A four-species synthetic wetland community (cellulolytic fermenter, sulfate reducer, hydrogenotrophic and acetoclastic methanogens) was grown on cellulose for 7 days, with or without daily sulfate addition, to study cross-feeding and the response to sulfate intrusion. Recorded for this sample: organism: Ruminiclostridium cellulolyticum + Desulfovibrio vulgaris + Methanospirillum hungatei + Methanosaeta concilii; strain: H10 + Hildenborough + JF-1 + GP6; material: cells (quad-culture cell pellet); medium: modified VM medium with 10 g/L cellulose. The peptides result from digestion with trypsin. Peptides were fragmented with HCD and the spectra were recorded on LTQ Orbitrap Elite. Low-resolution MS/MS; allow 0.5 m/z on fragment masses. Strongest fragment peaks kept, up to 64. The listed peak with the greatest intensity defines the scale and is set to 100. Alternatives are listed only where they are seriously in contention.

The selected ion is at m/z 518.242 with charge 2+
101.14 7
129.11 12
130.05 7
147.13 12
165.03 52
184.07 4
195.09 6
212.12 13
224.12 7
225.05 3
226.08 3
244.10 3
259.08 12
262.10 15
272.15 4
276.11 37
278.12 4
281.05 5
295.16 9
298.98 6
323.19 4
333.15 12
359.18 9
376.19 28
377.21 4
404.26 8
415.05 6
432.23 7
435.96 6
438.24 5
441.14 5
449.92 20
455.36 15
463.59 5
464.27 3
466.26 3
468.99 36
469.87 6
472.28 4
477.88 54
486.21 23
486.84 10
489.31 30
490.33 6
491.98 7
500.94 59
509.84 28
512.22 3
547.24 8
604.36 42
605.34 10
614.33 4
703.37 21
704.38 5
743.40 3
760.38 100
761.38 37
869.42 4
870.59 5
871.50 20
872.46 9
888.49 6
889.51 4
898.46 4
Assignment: M(ox)QGVDINDK (very strong)
Mods: oxidation on M1 | Calculated mass: 1034.4703 Da | Explained intensity: 49% | Bonds covered: 8 of 8 | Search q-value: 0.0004 | Protein: DNA-directed RNA polymerase subunit beta' (rpoC, B8I5N3) | Protein's organism: Ruminiclostridium cellulolyticum | Precursor neutral mass: 1034.469 Da | Stretches of unproven order: none
Annotated peaks:
101.14 7 ?
129.11 12 y1-H2O
130.05 7 ?
147.13 12 y1
165.03 52 ?
184.07 4 ?
195.09 6 ?
212.12 13 ?
224.12 7 ?
225.05 3 ?
226.08 3 ?
244.10 3 y2-H2O
259.08 12 b2-NH3
262.10 15 y2
272.15 4 ?
276.11 37 b2
278.12 4 ?
281.05 5 ?
295.16 9 ?
298.98 6 ?
323.19 4 ?
333.15 12 b3
359.18 9 y3-NH3
376.19 28 y3
377.21 4 y3 isotope
404.26 8 ?
415.05 6 ?
432.23 7 b4
435.96 6 ?
438.24 5 ?
441.14 5 ?
449.92 20 ?
455.36 15 ?
463.59 5 ?
464.27 3 ?
466.26 3 ?
468.99 36 ?
469.87 6 ?
472.28 4 y4-NH3
477.88 54 ?
486.21 23 ?
486.84 10 ?
489.31 30 y4
490.33 6 y4 isotope
491.98 7 ?
500.94 59 ?
509.84 28 ?
512.22 3 ?
547.24 8 b5
604.36 42 y5
605.34 10 y5 isotope
614.33 4 ?
703.37 21 y6
704.38 5 y6 isotope
743.40 3 y7-NH3
760.38 100 y7
761.38 37 y7 isotope
869.42 4 ?
870.59 5 ?
871.50 20 y8-NH3 or b8-H2O
872.46 9 ?
888.49 6 y8
889.51 4 ?
898.46 4 ?